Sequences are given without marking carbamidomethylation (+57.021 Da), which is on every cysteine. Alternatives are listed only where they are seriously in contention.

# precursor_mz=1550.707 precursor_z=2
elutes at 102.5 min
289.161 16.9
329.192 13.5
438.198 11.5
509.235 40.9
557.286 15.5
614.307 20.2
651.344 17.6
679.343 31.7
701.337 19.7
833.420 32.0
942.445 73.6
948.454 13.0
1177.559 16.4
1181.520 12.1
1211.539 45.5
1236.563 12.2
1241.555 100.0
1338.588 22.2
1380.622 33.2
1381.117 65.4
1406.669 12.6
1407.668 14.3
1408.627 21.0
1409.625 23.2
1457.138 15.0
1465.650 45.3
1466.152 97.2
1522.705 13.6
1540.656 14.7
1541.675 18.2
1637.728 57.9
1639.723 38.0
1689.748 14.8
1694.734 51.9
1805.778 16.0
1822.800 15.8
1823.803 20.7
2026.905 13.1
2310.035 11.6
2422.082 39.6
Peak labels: 329.192 y3, 557.286 y5, 614.307 y6, 701.337 y7, 942.445 y10, 1241.555 y13, 1540.656 y16, 1637.728 y17, 1694.734 y18, 1822.800 y19, 2026.905 y21, 2422.082 y25, 1211.539 y25++, 1380.622 y29++, 1465.650 y31++, 679.343 b8, 833.420 b10, 1406.669 b15, 1409.625 y15-H2O, 1805.778 y19-NH3, 1457.138 y31-NH3++, 651.344 a8, 438.198 int P(+15.99)GPP(+15.99)G, 509.235 int P(+15.99)GPP(+15.99)GA, 1381.117 y29++ isotope, 1407.668 b15 isotope, 1466.152 y31++ isotope, 1823.803 y19 isotope
Possible peptides:
#1 GLP(+15.99)GPP(+15.99)GAPGP(+15.99)QGFQGPP(+15.99)GEP(+15.99)GEP(+15.99)GASGPMGPR, 0.30
#2 GLP(+15.99)GP(+15.99)PGAP(+15.99)GPQGFQGPP(+15.99)GEP(+15.99)GEP(+15.99)GASGPMGPR, 0.05
These differ only in where the modification sits.
Neutral mass: 3099.399 Da

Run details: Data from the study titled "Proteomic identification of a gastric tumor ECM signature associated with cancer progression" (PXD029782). Material from Homo sapiens was analysed. Tissue fragments decellularized (hypotonic buffer, 0.1% SDS, DNase); ECM homogenized in urea, reduced with DTT, alkylated with iodoacetamide, digested with PNGaseF and trypsin/Lys-C; label-free nanoLC-MS/MS on Ultimate 3000 with Q Exactive. Recorded for this sample: material: normal distant gastric mucosa ECM (decellularized); clinical group: gastric adenocarcinoma patient. Protease used: trypsin. Data were collected with HCD fragmentation on Q Exactive.